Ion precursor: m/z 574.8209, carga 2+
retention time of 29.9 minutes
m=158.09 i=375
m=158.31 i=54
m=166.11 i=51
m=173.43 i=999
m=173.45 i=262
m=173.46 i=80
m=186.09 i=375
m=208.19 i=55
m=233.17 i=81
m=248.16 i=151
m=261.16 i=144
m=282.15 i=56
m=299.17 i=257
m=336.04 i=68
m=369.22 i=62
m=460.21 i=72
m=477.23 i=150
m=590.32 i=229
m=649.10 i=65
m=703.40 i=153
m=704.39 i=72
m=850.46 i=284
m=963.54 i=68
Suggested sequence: NAIFIINDTK
Confidence: 0.99
Calculated mass: 1147.6237 Da
Share of listed intensity explained: 58%
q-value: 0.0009
From protein: Beta sliding clamp (dnaN, Q18C88)
Protein positions: 220-229
Species: Clostridioides difficile
Observed mass: 1147.627 Da
Assigned peaks: y2 at 248.16, y4 at 477.23, y5 at 590.32, y6 at 703.40, y7 at 850.46, y8 at 963.54, b2 at 186.09, b3 at 299.17, y4-NH3 at 460.21, b3-NH3 at 282.15, a2 at 158.09, internal IF-CO at 233.17, internal IF at 261.16

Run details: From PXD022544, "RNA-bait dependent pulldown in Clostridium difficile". The sample was prepared from Clostridioides difficile 630. Bait RNAs coupled to adaptor-biotin streptavidin Dynabeads M-270; lysate applied, washed, eluted with LDS sample buffer; LC-MS/MS on Orbitrap Fusion. The protease here was trypsin. Mass spectrometer: Orbitrap Fusion. Fragmentation method: HCD.